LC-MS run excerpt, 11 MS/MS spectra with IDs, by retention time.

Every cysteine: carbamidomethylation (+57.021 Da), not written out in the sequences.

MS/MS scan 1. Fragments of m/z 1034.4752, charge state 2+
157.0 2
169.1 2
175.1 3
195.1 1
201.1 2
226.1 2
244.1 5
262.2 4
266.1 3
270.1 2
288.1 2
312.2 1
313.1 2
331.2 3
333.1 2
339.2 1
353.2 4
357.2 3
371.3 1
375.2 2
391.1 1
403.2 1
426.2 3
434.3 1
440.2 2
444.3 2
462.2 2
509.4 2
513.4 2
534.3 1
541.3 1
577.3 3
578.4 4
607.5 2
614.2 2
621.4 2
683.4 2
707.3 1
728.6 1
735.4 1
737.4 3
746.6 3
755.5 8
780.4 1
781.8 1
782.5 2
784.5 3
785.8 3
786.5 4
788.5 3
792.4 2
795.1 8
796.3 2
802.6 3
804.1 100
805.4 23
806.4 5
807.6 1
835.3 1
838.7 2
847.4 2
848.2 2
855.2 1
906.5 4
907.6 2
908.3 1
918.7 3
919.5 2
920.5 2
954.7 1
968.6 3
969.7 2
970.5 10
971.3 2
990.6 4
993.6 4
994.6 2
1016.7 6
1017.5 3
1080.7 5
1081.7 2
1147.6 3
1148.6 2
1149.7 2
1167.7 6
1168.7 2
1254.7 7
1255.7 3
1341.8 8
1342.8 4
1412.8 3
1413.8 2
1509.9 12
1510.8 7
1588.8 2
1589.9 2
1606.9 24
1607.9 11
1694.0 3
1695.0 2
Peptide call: SSSLSPPASSSSSTPSSNSASR
Estimated probability: 0.98
Chemical formula: C80H134N26O38 | Explained intensity: 64% | From protein: Metaxin glutathione S-transferase domain-containing protein (TGME49_255440, A0A125YUW8)
Peak annotations: 804.1 is y17^2 | 1606.9 is y17 | 805.4 is y8 | 1509.9 is y16 | 1607.9 is y17 iso1 | 970.5 is b11-18 | 1341.8 is y14 | 795.1 is y17-18^2 | 755.5 is y16^2 | 1254.7 is y13 | 1510.8 is y16 iso1 | 1167.7 is y12 | 806.4 is y8 iso1 | 1080.7 is y11 | 993.6 is y10 | 906.5 is y9 | 786.5 is a9 | 357.2 is b4-18 | 1694.0 is y18 | 788.5 is y8-17 | 1412.8 is y15 | 1255.7 is y13 iso1 | 1589.9 is y17-17 | 375.2 is b4 | 444.3 is b5-18 | 1081.7 is y11 iso1 | 1695.0 is y18 iso1 | 1168.7 is y12 iso1 | 907.6 is y9 iso1 | 994.6 is y10 iso1 | 1413.8 is y15 iso1

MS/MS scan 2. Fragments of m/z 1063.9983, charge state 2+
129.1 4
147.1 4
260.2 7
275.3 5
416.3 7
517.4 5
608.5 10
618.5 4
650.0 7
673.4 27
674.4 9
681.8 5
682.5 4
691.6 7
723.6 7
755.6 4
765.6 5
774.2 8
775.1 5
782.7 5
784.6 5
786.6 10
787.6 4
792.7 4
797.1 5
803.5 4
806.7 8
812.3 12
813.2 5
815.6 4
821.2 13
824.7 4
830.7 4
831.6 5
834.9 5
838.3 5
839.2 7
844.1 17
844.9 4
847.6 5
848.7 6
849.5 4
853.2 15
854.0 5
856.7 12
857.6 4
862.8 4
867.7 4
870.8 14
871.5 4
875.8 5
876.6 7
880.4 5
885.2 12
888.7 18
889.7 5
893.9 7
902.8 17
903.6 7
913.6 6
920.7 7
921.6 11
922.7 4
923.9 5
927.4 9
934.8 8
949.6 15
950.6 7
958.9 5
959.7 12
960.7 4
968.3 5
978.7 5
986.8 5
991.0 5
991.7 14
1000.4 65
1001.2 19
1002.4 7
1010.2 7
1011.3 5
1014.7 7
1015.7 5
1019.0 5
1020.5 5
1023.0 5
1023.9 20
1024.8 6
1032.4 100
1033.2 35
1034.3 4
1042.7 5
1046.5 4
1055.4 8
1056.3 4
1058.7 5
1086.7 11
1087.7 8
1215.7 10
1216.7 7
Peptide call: TREGNDLYHEM(+15.99)M(+15.99)TTGVIK
Estimated probability: 0.99
Chemical formula: C88H143N25O32S2 | Explained intensity: 20% | From protein: ATP synthase subunit beta (ATPB, A0A125YYY5)
Peak annotations: 673.4 is b6 | 949.6 is b8 | 885.2 is b15^2 | 856.7 is b14^2 | 1086.7 is b9 | 921.6 is a8 | 1215.7 is b10 | 786.6 is b7 | 608.5 is b10^2 | 674.4 is b6 iso1 | 1087.7 is b9 iso1 | 934.8 is b16^2 | 1216.7 is b10 iso1 | 950.6 is b8 iso1 | 517.4 is y5 | 1058.7 is a9 | 765.6 is y7 | 787.6 is b7 iso1 | 618.5 is y6

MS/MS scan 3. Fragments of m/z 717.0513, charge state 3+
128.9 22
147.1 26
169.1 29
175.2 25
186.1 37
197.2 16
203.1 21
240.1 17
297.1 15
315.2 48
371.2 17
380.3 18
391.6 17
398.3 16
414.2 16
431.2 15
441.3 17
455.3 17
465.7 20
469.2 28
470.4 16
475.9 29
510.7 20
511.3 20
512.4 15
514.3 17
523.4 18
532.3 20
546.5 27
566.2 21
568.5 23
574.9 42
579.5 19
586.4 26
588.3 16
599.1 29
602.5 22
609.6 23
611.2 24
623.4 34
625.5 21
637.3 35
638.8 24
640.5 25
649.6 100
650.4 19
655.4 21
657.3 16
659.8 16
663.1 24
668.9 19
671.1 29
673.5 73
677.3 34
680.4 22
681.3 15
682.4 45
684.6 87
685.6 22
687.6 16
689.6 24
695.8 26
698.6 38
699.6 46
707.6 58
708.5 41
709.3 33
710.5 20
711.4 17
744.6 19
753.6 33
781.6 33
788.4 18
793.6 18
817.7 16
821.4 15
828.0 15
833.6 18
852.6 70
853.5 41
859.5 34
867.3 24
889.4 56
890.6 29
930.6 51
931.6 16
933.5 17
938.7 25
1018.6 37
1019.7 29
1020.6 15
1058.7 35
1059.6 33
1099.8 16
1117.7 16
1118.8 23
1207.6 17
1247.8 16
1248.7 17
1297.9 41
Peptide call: VPSGGVAAAAAPAAGAADAGAGAAAKK
Estimated probability: 0.99
Chemical formula: C91H153N29O31 | Explained intensity: 26% | From protein: Ribosomal protein RPP2 (RPP2, A0A125YFT4)
Peak annotations: 649.6 is y16^2 | 673.5 is y8 | 852.6 is b11 | 930.6 is y11 | 574.9 is b15^2 | 853.5 is b11 iso1 | 1297.9 is y16 | 1058.7 is y13 | 859.5 is y10 | 781.6 is b10 | 546.5 is b14^2 | 147.1 is y1 | 568.5 is b7 | 710.5 is b9 | 744.6 is y9 | 380.3 is b5-18 | 933.5 is y24^2 | 197.2 is b2 | 398.3 is b5

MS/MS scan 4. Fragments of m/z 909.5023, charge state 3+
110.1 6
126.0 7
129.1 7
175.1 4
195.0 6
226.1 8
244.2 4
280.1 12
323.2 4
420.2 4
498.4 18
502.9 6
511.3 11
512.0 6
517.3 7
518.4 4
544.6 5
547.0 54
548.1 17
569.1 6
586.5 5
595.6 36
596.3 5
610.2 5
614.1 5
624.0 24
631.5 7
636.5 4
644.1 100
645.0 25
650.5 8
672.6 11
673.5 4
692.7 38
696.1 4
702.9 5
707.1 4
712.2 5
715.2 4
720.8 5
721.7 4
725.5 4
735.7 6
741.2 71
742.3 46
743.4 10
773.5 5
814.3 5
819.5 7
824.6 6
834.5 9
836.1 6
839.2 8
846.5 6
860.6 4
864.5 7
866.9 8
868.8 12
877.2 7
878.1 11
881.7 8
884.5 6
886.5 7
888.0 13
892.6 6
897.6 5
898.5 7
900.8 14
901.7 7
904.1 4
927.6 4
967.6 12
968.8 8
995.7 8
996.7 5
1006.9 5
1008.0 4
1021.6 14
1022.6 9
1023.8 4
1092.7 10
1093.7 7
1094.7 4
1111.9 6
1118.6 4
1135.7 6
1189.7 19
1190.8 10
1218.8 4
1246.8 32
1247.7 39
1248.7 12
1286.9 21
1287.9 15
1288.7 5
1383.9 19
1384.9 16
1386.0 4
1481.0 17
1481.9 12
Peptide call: AAHPKPPPPQPQPPPPPPPGSLGAIQR
Estimated probability: 0.99
Chemical formula: C126H196N36O32 | Explained intensity: 53% | From protein: ATP-dependent metallopeptidase HflB subfamily protein (TGME49_202630, S8F993)
Peak annotations: 644.1 is y13^2 | 741.2 is y15^2 | 547.0 is y11^2 | 692.7 is y14^2 | 595.6 is y12^2 | 1246.8 is b12 | 624.0 is b12^2 | 1286.9 is y13 | 1383.9 is y14 | 1189.7 is y12 | 498.4 is y10^2 | 1481.0 is y15 | 1384.9 is y14 iso1 | 1287.9 is y13 iso1 | 1021.6 is b10 | 1481.9 is y15 iso1 | 280.1 is b3 | 511.3 is b10^2 | 672.6 is b13^2 | 1092.7 is y11 | 1190.8 is y12 iso1 | 1022.6 is b10 iso1 | 995.7 is y10 | 898.5 is y9 | 1093.7 is y11 iso1 | 110.1 is imm(H) | 996.7 is y10 iso1 | 1118.6 is b11 | 175.1 is y1

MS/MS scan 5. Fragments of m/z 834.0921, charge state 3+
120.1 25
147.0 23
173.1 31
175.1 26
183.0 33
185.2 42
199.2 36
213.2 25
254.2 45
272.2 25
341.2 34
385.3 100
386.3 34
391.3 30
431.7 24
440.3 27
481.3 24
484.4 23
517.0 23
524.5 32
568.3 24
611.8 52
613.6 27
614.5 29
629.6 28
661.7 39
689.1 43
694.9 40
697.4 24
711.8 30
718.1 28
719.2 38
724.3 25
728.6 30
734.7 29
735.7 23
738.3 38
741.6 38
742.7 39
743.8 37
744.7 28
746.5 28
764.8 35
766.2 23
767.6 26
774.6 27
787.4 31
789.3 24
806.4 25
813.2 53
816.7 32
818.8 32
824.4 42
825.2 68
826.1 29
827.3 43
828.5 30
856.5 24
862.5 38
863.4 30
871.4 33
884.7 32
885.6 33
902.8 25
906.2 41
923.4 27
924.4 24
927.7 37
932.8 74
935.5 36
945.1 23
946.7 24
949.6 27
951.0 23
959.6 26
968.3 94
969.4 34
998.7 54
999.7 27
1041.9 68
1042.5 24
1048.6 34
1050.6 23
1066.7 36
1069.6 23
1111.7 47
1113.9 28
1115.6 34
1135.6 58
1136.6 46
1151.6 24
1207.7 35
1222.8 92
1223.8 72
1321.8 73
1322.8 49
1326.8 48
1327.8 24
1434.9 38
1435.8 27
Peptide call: LSAFM(+15.99)ASQTIIVSGESGAGKTEATK
Estimated probability: 0.99
Chemical formula: C106H178N28O39S | Explained intensity: 37% | From protein: Myosin E (TGME49_239560, A0A125YIV9)
Peak annotations: 968.3 is y20^2 | 1222.8 is y13 | 932.8 is y19^2 | 1321.8 is y14 | 1223.8 is y13 iso1 | 825.2 is y17^2 | 1041.9 is y21^2 | 1135.6 is y12 | 611.8 is y13^2 | 1322.8 is y14 iso1 | 1136.6 is y12 iso1 | 694.9 is y21^3 | 661.7 is y14^2 | 1434.9 is y15 | 862.5 is y9 | 1066.7 is b10 | 173.1 is a2 | 711.8 is b14^2 | 734.7 is y7 | 718.1 is y15^2 | 774.6 is y16^2 | 949.6 is y10 | 1435.8 is y15 iso1 | 767.6 is b15-18^2 or y23^3 | 724.3 is b7 | 120.1 is imm(F) | 272.2 is b3 | 568.3 is y12^2 | 1151.6 is a11 | 147.0 is y1 | 517.0 is y16^3

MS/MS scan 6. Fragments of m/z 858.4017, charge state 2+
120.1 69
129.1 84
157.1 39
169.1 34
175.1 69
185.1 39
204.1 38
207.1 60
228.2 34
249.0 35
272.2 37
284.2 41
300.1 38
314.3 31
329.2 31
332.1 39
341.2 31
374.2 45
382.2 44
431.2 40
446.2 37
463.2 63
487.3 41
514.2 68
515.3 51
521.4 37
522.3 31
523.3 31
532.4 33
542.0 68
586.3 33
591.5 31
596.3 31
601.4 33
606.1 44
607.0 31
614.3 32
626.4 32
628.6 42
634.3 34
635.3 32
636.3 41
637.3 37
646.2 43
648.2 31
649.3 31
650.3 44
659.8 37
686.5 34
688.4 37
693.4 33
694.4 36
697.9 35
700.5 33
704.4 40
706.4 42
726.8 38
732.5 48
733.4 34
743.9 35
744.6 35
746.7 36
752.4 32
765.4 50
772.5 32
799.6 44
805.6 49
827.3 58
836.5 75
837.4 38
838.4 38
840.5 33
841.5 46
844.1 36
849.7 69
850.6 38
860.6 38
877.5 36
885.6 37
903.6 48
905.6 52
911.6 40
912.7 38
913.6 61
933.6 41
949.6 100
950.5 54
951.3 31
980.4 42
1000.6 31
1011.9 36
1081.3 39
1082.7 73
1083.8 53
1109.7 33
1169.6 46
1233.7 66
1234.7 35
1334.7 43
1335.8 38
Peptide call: SFM(+15.99)TGGGILADEM(+15.99)GLGK
Estimated probability: 0.99
Chemical formula: C72H118N18O26S2 | Explained intensity: 22% | From protein: SWI2/SNF2-containing PHD finger protein (TGME49_236970, S8EW83)
Peak annotations: 949.6 is y9 | 836.5 is y8 | 120.1 is imm(F) | 849.7 is precursor-18^2 | 1233.7 is y13 | 207.1 is a2 | 950.5 is y9 iso1 | 765.4 is y7 | 374.2 is y4 | 650.3 is y6 | 382.2 is b3 | 1334.7 is y14 | 636.3 is b7-18 | 837.4 is y8 iso1 | 204.1 is y2 | 1335.8 is y14 iso1 | 521.4 is y5 | 1234.7 is y13 iso1

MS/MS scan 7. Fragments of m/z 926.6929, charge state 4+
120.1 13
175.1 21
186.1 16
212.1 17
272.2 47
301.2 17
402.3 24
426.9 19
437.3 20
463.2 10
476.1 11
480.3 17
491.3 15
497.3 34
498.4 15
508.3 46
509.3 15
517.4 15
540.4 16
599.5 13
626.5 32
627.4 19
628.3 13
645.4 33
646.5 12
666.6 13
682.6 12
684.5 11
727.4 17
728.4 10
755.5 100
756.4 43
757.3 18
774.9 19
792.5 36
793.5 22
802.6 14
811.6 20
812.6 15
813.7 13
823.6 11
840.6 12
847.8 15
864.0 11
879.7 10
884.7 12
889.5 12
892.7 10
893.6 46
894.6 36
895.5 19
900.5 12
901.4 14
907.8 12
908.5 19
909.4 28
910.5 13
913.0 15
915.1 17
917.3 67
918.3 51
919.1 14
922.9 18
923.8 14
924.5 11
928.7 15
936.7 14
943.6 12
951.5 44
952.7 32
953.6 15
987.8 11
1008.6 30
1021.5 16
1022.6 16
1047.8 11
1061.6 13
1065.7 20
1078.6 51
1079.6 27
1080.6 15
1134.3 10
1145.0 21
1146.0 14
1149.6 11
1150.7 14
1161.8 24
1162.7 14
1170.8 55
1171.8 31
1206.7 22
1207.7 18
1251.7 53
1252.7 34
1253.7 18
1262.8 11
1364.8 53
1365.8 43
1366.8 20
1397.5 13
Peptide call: RGPNDSGAPVGQDLPGGPQAPGGPGGGFGAGQTFQDNLR
Estimated probability: 0.99
Chemical formula: C157H239N51O54 | Explained intensity: 47% | From protein: histone acetyltransferase (GCN5B, S8F3V2)
Peak annotations: 755.5 is b8 | 917.3 is y19^2 | 1170.8 is y25^2 | 1251.7 is b13 | 1364.8 is b14 | 1078.6 is y9 | 893.6 is y7 | 951.5 is b10 | 756.4 is b8 iso1 | 1365.8 is b14 iso1 | 792.5 is y6 | 1252.7 is b13 iso1 | 645.4 is y5 | 626.5 is b13^2 | 1008.6 is b11 | 1079.6 is y9 iso1 | 402.3 is y3 | 793.5 is y6 iso1 | 1206.7 is y11 | 175.1 is y1 | 811.6 is y16^2 | 426.9 is b9^2 | 1207.7 is y11 iso1 | 727.4 is a8 | 540.4 is b5 | 1021.5 is y8 | 517.4 is y4 | 936.7 is b20^2 | 120.1 is imm(F) | 1061.6 is y9-17 | 646.5 is y5 iso1 | 684.5 is b7 | 1149.6 is y10

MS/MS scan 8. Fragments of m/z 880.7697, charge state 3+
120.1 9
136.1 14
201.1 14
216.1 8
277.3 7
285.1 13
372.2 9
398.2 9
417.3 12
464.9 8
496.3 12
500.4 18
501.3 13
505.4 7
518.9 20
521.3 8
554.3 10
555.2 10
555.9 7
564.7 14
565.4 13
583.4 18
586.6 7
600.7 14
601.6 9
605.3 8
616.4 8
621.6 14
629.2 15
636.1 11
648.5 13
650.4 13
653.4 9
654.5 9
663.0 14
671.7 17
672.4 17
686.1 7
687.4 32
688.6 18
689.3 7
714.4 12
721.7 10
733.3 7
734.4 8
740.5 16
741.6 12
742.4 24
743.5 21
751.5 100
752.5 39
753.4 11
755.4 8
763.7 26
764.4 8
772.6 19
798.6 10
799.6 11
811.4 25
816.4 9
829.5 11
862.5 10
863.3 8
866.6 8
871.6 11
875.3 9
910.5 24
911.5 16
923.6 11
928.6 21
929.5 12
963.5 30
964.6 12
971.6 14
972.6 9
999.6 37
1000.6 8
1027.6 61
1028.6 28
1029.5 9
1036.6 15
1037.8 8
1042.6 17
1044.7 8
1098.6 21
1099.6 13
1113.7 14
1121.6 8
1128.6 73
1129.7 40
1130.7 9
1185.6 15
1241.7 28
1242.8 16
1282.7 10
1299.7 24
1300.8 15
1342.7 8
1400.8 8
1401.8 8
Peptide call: AGGPDKIVQGLYAAGEAACASVHGANR
Estimated probability: 0.99
Chemical formula: C111H178N36O37S | Explained intensity: 21% | From protein: Succinate dehydrogenase [ubiquinone] flavoprotein subunit, mitochondrial (TGME49_215590, A0A125YI83)
Peak annotations: 811.4 is y8 | 1299.7 is y13 | 518.9 is b11^2 | 671.7 is b14^2 | 1042.6 is y10 | 740.5 is y7 | 1036.6 is b11 | 1300.8 is y13 iso1 | 1113.7 is y11 | 136.1 is imm(Y) | 971.6 is y9 | 600.7 is b12^2 | 650.4 is y13^2 | 417.3 is y4 | 923.6 is b10 | 636.1 is b13^2 | 554.3 is y5 | 721.7 is y15^2 | 972.6 is y9 iso1 | 653.4 is y6 | 398.2 is b5 | 866.6 is b9 | 764.4 is b16^2 | 1037.8 is b11 iso1 | 686.1 is y14^2

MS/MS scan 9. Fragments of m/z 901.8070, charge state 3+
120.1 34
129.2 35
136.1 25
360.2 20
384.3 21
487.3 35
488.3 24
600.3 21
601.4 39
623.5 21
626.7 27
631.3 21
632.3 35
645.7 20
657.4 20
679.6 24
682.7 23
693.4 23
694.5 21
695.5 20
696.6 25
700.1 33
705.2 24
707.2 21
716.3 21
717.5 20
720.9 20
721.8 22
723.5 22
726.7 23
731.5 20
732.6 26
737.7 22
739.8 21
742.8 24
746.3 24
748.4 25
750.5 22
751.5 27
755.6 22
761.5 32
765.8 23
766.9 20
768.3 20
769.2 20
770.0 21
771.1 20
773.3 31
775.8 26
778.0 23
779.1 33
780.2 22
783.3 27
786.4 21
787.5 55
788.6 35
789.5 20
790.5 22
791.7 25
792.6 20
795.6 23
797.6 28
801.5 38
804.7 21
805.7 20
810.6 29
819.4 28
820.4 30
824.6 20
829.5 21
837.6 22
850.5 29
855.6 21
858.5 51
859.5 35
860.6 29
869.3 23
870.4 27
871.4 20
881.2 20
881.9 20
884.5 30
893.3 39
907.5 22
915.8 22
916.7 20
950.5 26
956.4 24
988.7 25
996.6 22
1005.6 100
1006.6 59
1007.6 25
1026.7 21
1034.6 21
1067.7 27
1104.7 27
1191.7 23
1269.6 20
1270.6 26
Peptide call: KVGVPVLGVVENM(+15.99)SSSVFASVNPDGAK
Estimated probability: 0.90
Chemical formula: C118H195N31O39S | Explained intensity: 24% | From protein: Cytosolic Fe-S cluster assembly factor NUBP1 homolog (TGME49_280730, A0A125YQ56)
Peak annotations: 1005.6 is y10 | 1006.6 is y10 iso1 | 787.5 is y8 | 858.5 is y9 | 601.4 is y6 | 487.3 is y5 | 788.6 is y8 iso1 | 859.5 is y9 iso1 | 129.2 is y1-18 | 120.1 is imm(F) | 1104.7 is y11 | 732.6 is b8-18 | 791.7 is b16-18^2 | 1191.7 is y12 | 750.5 is b8 | 384.3 is b4

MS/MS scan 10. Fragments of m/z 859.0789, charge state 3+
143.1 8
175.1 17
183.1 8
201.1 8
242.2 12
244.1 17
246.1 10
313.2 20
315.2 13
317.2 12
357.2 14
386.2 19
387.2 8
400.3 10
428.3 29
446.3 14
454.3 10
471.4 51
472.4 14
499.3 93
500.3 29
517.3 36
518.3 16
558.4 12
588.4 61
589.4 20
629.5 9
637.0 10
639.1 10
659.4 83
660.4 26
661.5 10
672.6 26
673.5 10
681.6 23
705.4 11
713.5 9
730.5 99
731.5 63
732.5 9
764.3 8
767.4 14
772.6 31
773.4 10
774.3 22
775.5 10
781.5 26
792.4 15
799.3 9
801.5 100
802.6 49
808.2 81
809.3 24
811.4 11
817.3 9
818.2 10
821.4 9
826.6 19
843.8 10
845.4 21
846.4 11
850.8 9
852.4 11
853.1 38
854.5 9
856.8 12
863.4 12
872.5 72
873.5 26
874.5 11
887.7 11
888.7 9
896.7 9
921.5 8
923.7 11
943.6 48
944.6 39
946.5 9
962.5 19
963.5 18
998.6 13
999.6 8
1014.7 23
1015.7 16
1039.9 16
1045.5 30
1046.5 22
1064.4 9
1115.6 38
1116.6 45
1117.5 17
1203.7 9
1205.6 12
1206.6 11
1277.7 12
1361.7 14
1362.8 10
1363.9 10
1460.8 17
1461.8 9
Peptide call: WGLAAPGNSSDM(+15.99)SAVTAAAAAAAAEAAR
Estimated probability: 0.99
Chemical formula: C107H171N33O39S | Explained intensity: 57% | From protein: Uncharacterized protein (TGME49_202220, S8F387)
Peak annotations: 801.5 is y9 | 730.5 is y8 | 499.3 is b5 | 659.4 is y7 | 808.2 is b17-18^2 | 872.5 is y10 | 588.4 is y6 | 471.4 is a5 or b10^2 | 802.6 is y9 iso1 | 943.6 is y11 | 1115.6 is y13 | 517.3 is y5 | 772.6 is b16-18^2 | 428.3 is b4 | 660.4 is y7 iso1 | 781.5 is b16^2 | 873.5 is y10 iso1 | 1014.7 is y12 | 681.6 is b14^2 | 589.4 is y6 iso1 | 244.1 is b2 | 175.1 is y1 | 518.3 is y5 iso1 | 1015.7 is y12 iso1 | 446.3 is y4 | 1361.7 is b14 | 767.4 is b8 | 357.2 is b3 | 317.2 is y3 | 558.4 is y13^2 | 852.4 is b18^2 or y19-18^2 | 923.7 is b20^2 | 1362.8 is b14 iso1 | 246.1 is y2 | 818.2 is y18^2 | 400.3 is a4 | 1203.7 is b12 | 854.5 is b9

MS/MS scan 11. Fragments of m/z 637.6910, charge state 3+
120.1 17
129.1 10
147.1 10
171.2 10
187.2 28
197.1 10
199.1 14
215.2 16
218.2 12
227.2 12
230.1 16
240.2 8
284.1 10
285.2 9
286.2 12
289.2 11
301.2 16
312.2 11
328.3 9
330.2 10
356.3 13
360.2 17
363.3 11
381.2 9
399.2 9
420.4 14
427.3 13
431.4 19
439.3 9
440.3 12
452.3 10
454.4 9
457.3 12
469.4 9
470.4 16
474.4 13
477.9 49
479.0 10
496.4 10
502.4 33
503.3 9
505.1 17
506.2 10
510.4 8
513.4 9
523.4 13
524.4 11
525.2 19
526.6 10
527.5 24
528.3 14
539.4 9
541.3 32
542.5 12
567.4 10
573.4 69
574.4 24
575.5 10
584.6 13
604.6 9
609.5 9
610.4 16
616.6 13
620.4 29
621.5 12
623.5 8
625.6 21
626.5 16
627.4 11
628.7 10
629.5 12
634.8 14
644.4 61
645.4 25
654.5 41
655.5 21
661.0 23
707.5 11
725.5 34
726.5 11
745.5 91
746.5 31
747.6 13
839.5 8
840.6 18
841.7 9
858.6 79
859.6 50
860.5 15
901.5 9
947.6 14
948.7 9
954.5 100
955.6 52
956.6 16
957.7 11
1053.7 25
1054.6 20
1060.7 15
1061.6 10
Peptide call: TPISAALANDVLTAAAAAAAK
Estimated probability: 0.99
Chemical formula: C83H143N23O28 | Explained intensity: 56% | From protein: Uncharacterized protein (TGME49_202220, S8F387)
Peak annotations: 954.5 is b10 | 745.5 is y9 | 858.6 is y10 | 573.4 is y7 | 644.4 is y8 | 955.6 is b10 iso1 | 859.6 is y10 iso1 | 477.9 is b10^2 | 654.5 is b7 | 725.5 is b8 | 502.4 is y6 | 541.3 is b6 | 746.5 is y9 iso1 | 1053.7 is b11 | 645.4 is y8 iso1 | 527.5 is b11^2 | 574.4 is y7 iso1 | 655.5 is b7 iso1 | 1054.6 is b11 iso1 | 431.4 is y5 | 360.2 is y4 | 470.4 is b5 | 199.1 is b2 | 523.4 is b6-18 | 542.5 is b6 iso1 | 218.2 is y2 | 629.5 is y14^2 | 707.5 is b8-18 | 726.5 is b8 iso1 | 171.2 is a2 | 147.1 is y1 | 399.2 is b4 | 503.3 is y6 iso1 | 839.5 is b9

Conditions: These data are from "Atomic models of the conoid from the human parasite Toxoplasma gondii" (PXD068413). Source species: Toxoplasma gondii. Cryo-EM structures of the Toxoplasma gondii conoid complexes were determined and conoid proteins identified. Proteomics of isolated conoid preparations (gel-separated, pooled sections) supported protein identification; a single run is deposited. Proteins were cut into peptides with trypsin. The peptides were measured on Orbitrap Eclipse. Fragment masses are of low resolution, good to about 0.5 m/z.